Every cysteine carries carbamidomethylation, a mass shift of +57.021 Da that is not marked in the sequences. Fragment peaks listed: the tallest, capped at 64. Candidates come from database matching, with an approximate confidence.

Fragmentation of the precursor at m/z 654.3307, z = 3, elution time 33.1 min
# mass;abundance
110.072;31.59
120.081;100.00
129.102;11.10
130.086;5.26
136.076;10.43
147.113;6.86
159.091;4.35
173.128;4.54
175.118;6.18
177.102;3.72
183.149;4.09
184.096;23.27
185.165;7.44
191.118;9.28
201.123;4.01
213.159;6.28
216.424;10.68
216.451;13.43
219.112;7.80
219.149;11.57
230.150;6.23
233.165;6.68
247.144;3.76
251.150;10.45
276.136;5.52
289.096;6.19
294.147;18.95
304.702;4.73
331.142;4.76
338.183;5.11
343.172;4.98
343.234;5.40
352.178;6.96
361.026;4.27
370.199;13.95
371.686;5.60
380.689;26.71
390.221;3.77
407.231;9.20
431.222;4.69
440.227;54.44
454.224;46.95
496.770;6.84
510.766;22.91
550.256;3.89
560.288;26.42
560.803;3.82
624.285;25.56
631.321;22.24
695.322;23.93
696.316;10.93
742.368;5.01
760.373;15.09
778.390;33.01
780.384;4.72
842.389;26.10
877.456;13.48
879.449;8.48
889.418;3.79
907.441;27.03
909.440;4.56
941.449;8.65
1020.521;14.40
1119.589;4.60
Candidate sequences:
1. HLHSK[Succinyl]GFLVFAGCLM[Oxidation]K: 0.99
Molecular formula: C89H137N23O23S2; Precursor mass error: +0.2 ppm; From protein: D-beta-hydroxybutyrate dehydrogenase, mitochondrial (Bdh1, Q80XN0); Protein positions: 74-89; Species: Mus musculus; Measured neutral mass: 1959.970 Da; Order taken from the database: H1-L2, H3-K5, G12-C13
Assignments: 120.081: imm(F); 454.224: b7^2; 778.390: y13-18^2; 110.072: imm(H); 907.441: b7; 380.689: b6^2; 560.288: y5-64; 842.389: y7; 624.285: y5; 695.322: y6; 510.766: b8^2; 631.321: y6-64; 294.147: y2; 760.373: b6; 1020.521: b8; 370.199: b3-18; 877.456: y8-64; 219.149: internal VF-28; 129.102: y1-18; 251.150: b2; 191.118: internal FA-28; 407.231: y3; 941.449: y8; 879.449: a7; 219.112: internal FA; 185.165: internal LV-28; 352.178: b5^2; 147.113: y1; 213.159: internal LV; 230.150: y2-64; 289.096: internal AGC; 371.686: b6-18^2; 276.136: y2-18; 343.234: y3-64; 130.086: y1-17; 338.183: internal LHS; 742.368: b6-18; 343.172: b5-18^2; 331.142: internal GCL; 1119.589: b9; 247.144: internal VF

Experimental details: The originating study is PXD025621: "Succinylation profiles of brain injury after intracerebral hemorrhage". Species sampled: Mus musculus. The sample: strain: C57BL/6; material: brain tissue; treatment: sham (saline injection); time: 3 days after surgery; extract: succinyllysine-enriched peptides. Enzyme used for proteolysis: trypsin. The spectra come from Q Exactive HF, and fragmentation was by HCD.